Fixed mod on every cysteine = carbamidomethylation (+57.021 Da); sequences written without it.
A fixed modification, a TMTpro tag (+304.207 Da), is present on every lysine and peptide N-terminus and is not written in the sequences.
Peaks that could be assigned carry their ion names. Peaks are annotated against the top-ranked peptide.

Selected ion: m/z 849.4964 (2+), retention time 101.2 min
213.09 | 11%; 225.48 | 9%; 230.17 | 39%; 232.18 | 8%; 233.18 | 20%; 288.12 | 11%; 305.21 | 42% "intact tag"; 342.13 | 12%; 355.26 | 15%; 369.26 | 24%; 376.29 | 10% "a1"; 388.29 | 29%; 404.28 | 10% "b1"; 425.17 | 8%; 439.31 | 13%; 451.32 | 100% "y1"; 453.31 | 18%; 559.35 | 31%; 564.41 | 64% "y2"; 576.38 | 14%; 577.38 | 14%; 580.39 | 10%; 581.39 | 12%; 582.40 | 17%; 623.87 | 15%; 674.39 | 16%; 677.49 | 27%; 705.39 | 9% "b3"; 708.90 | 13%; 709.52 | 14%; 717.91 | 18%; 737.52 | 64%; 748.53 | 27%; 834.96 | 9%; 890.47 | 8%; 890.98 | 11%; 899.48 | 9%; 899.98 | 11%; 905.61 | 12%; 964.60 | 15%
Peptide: VWDVESGGLK
Conf.: low, 55%
Neutral mass: 1696.978 Da

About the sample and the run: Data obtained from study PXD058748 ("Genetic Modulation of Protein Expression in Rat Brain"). Sample source (organism): Rattus norvegicus. Sample details: material: whole brain. Protein cleavage by trypsin. Instrument and fragmentation method: Orbitrap Fusion, HCD.